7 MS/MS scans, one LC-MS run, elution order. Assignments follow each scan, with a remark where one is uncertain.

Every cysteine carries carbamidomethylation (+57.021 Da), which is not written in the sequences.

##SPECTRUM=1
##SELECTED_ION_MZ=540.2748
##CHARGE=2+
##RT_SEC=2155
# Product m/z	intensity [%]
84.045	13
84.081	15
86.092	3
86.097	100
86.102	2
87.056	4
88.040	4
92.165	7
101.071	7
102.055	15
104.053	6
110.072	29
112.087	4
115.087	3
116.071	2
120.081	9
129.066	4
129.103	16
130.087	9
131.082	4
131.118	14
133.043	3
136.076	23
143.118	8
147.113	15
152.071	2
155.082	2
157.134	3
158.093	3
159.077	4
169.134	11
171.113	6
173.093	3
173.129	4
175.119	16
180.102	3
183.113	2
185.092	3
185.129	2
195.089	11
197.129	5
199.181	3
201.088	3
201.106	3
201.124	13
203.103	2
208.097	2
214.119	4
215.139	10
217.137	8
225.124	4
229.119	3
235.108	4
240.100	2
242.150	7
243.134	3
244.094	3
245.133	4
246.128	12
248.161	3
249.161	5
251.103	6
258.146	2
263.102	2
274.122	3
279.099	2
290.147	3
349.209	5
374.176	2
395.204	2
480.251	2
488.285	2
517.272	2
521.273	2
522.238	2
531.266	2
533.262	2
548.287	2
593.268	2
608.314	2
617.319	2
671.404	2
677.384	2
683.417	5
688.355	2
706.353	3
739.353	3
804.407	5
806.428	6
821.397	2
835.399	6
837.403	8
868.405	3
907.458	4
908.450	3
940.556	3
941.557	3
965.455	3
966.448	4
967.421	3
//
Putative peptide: LMELACNTK (very likely)
Chemical formula: C44H78N12O15S2
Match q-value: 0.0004
Organism: Mus musculus
Labelled peaks: 86.097: Imm-L/I, 129.103: y1-H2O, 84.081: Imm-K-NH3, 102.055: Imm-E, 147.113: y1, 84.045: Imm-E-H2O, 130.087: y1-NH3, 217.137: a2, 104.053: Imm-M, 835.399: y7, 87.056: Imm-N, 966.448: y8, 245.133: b2, 248.161: y2, 133.043: Imm-C(cam), 706.353: y6, 593.268: y5, 374.176: b3, 688.355: y6-H2O, 522.238: y4, 531.266: prec-H2O(2+)

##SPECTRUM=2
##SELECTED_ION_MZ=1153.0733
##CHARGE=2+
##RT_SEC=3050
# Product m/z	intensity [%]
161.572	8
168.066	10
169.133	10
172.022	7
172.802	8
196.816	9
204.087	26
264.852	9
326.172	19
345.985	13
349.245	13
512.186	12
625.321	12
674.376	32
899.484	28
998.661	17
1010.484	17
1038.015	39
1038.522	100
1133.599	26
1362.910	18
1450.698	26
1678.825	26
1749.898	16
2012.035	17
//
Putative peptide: TEPVEAEVESTPHPQPLSTEK (very likely)
Chemical formula: C99H157N25O38
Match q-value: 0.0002
Organism: Mus musculus
Labelled peaks: 1038.015: y19(2+), 674.376: y6, 899.484: y8, 1678.825: y15, 1133.599: y10, 1450.698: y13, 326.172: int. EPV, 1749.898: y16, 625.321: int. PVEAEV

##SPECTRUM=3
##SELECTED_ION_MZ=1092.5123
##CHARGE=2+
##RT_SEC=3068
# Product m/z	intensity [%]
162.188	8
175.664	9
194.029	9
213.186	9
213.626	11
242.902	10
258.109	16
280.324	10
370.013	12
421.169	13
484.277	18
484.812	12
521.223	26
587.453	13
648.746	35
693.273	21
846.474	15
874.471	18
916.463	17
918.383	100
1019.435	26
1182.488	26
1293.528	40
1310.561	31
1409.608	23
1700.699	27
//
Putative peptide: ILQEYQVQYTPQGDSDDGK (very likely)
Chemical formula: C94H142N24O36
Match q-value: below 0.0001
Organism: Mus musculus
Labelled peaks: 918.383: y9, 1293.528: y12-NH3, 1310.561: y12, 521.223: y5, 1019.435: y10, 1182.488: y11, 1409.608: y13, 693.273: y7, 874.471: b7, 484.277: b4, 258.109: int. QE, 846.474: a7

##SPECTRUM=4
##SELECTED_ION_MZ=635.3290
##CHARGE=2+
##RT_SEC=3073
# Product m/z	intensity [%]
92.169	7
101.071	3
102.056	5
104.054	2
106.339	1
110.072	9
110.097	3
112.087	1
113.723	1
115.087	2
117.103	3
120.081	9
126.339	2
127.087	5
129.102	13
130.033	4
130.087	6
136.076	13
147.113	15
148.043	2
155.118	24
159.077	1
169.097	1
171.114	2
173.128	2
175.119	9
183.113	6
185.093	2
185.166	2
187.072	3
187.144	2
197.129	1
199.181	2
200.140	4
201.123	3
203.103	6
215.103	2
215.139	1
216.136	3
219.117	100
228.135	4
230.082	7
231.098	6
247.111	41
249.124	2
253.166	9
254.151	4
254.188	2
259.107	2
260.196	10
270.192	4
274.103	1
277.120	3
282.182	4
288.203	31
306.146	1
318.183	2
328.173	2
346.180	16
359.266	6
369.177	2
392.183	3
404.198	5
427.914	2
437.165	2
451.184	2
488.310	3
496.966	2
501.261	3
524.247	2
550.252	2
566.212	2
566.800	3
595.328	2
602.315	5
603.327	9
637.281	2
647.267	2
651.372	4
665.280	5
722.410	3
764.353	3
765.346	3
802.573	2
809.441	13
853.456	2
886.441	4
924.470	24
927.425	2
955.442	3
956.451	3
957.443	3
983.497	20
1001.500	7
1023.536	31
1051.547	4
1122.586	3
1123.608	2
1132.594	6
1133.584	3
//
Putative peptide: M[Oxidation]VVDSAYEVIK (near certain)
Chemical formula: C56H92N12O19S
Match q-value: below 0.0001
Organism: Mus musculus
Labelled peaks: 219.117: a2, 247.111: b2, 1023.536: y9, 924.470: y8, 346.180: b3, 147.113: y1, 129.102: y1-H2O, 136.076: Imm-Y, 809.441: y7, 260.196: y2, 603.327: prec-CH4SO(2+), 130.087: y1-NH3, 359.266: y3, 183.113: b2-CH4SO, 102.056: Imm-E, 282.182: b3-CH4SO, 651.372: y5, 392.183: int. YEV, 722.410: y6, 488.310: y4, 215.103: int. VD, 451.184: int. SAYE, 104.054: Imm-M, 318.183: a3, 437.165: int. DSAY, 328.173: b3-H2O, 159.077: int. SA, 274.103: int. DSA

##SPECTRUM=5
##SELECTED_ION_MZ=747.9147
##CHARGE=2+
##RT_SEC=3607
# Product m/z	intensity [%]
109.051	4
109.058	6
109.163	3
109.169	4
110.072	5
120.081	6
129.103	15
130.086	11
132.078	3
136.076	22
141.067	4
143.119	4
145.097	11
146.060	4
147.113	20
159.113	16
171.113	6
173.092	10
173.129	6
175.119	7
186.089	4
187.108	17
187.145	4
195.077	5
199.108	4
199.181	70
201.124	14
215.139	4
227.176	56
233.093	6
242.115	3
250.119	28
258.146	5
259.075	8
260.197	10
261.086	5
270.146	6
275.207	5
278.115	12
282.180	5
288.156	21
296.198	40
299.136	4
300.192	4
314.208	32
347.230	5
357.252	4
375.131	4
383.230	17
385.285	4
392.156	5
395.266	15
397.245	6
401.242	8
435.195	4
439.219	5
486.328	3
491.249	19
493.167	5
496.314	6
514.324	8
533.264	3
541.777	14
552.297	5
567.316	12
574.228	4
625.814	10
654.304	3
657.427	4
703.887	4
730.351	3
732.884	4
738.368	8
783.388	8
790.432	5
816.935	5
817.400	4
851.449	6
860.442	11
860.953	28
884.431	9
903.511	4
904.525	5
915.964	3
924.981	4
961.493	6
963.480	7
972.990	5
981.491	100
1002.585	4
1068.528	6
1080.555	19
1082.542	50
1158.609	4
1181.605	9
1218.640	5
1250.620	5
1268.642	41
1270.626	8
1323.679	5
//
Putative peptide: LLSVTPTSEGYSIK (near certain)
Chemical formula: C67H111N15O23
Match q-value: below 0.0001
Organism: Mus musculus
Labelled peaks: 981.491: y9, 199.181: a2, 227.176: b2, 1082.542: y10, 1268.642: y12, 296.198: b3-H2O, 314.208: b3, 136.076: Imm-Y, 288.156: int. SVT, 147.113: y1, 491.249: y9(2+), 187.108: int. SV, 159.113: int. SV-CO, 129.103: y1-H2O, 395.266: b4-H2O, 541.777: y10(2+), 201.124: int. LS, 567.316: y5, 130.086: y1-NH3, 625.814: y12-H2O(2+), 260.197: y2, 884.431: y8, 1181.605: y11, 401.242: int. LSVT, 514.324: b5, 783.388: y7, 963.480: y9-H2O, 270.146: int. SVT-H2O, 171.113: int. TP-CO, 173.129: int. LS-CO, 496.314: b5-H2O, 347.230: y3, 282.180: int. LSV-H2O, 1250.620: y12-H2O, 199.108: int. TP, 300.192: int. LSV, 486.328: a5, 533.264: y10-NH3(2+)
Further peaks fit a co-eluting peptide: TASGVTQLADIYEK, charge 2, m/z 748.39; its peaks: 173.092: b2, 439.219: y3, 738.368: y6, 851.449: y7, 1080.555: y9, 1323.679: y12

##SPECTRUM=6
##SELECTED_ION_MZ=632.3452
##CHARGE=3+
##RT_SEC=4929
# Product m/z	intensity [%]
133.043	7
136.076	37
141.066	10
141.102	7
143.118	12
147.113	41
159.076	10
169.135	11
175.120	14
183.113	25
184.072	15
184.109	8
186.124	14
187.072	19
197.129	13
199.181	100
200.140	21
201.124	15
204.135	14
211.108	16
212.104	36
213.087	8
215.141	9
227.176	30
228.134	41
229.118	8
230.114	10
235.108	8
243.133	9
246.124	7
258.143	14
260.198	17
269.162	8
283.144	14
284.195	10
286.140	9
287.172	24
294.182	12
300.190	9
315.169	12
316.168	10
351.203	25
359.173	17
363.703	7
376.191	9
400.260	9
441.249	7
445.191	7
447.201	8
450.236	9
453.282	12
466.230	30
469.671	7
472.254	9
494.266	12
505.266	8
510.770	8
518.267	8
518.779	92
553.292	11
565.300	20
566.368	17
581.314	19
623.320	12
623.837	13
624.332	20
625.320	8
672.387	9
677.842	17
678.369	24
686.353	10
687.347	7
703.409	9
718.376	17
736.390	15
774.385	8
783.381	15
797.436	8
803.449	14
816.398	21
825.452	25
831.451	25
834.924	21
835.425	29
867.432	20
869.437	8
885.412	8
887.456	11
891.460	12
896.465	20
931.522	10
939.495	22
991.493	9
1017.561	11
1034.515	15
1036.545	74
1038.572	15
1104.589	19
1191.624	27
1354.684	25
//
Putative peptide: ILGSGIYSSSVLHGMVFK (near certain)
Chemical formula: C87H139N21O24S
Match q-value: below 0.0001
Organism: Mus musculus
Labelled peaks: 199.181: a2, 147.113: y1, 136.076: Imm-Y, 227.176: b2, 835.425: y16(2+) isotope, 1191.624: y11, 831.451: y7, 1354.684: y12, 834.924: y16(2+), 1104.589: y10, 581.314: y5, 718.376: y6, 677.842: y12(2+), 197.129: y3(2+), 315.169: int. LGSG, 891.460: y17(2+), 294.182: y2, 1017.561: y9, 284.195: b3, 300.190: int. SVL

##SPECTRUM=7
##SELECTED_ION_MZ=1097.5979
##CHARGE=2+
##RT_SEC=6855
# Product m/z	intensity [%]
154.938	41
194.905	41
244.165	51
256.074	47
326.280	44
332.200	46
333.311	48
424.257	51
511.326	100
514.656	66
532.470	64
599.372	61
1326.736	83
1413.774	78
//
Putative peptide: GVPVAEEVSALFAGELNPVAPK (toss-up)
Labelled peaks: 511.326: y5, 1326.736: y13, 1413.774: y14, 424.257: b5, 244.165: y2

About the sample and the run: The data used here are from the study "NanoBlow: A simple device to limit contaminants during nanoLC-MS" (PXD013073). The sample was obtained from Mus musculus. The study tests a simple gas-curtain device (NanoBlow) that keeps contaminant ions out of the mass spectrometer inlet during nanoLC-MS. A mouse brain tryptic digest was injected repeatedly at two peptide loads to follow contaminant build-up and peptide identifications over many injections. Sample details: material: brain tryptic digest; dose: 100 ng peptide injected. The sample was digested using trypsin. Precursors were fragmented using HCD; instrument: Q Exactive.